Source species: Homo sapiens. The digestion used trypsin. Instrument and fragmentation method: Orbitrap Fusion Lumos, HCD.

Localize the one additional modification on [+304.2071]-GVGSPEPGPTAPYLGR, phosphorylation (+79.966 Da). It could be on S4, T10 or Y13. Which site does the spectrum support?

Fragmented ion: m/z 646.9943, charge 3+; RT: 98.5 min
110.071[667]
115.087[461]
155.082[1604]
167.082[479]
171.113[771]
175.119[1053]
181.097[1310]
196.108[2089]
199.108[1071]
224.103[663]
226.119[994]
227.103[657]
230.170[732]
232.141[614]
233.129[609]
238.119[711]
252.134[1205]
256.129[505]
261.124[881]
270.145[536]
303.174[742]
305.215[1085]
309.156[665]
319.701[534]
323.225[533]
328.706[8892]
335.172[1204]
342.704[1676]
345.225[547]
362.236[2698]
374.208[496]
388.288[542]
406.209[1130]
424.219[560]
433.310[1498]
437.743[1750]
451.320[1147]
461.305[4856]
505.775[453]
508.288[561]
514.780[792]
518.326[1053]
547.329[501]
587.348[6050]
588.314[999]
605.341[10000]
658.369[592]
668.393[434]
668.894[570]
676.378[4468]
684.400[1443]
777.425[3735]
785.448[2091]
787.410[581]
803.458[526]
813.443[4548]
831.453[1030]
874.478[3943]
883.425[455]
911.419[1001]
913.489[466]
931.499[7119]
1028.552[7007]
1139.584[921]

On the basis of y8 at 874.478, y9 at 931.499 and y10 at 1028.552, the site that fits is S4, not T10. Evidence: y5 at 605.341, y9 at 931.499 and y10 at 1028.552. Fits S4. Does not fit Y13. S4 is the modified position, so the peptide reads [+304.2071]-GVGS[+79.9663]PEPGPTAPYLGR.

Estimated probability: 0.99
Fragment annotation: 155.082: internal PG, 171.113: internal LG, 175.119: y1, 181.097: internal PT-H2O, 199.108: internal PT, 227.103: internal PE, 232.141: y2, 233.129: internal PY-CO, 238.119: internal GPT-H2O, 252.134: internal PGP, 256.129: internal GPT, 261.124: internal PY, 270.145: internal PTA, 303.174: y5 2+, 305.215: tag ion, 345.225: y3, 362.236: b1, 374.208: internal PYL, 424.219: internal PGPTA, 433.310: a2, 437.743: y8 2+, 461.305: b2, 505.775: y10-H2O 2+, 508.288: y4, 514.780: y10 2+, 518.326: b3, 587.348: b4-H3PO4, 588.314: y5-NH3, 605.341: y5, 676.378: y6, 684.400: b5-H3PO4, 777.425: y7, 813.443: b6-H3PO4, 874.478: y8, 883.425: a6, 911.419: b6, 913.489: y9-H2O, 931.499: y9, 1028.552: y10, 1139.584: y11-H2O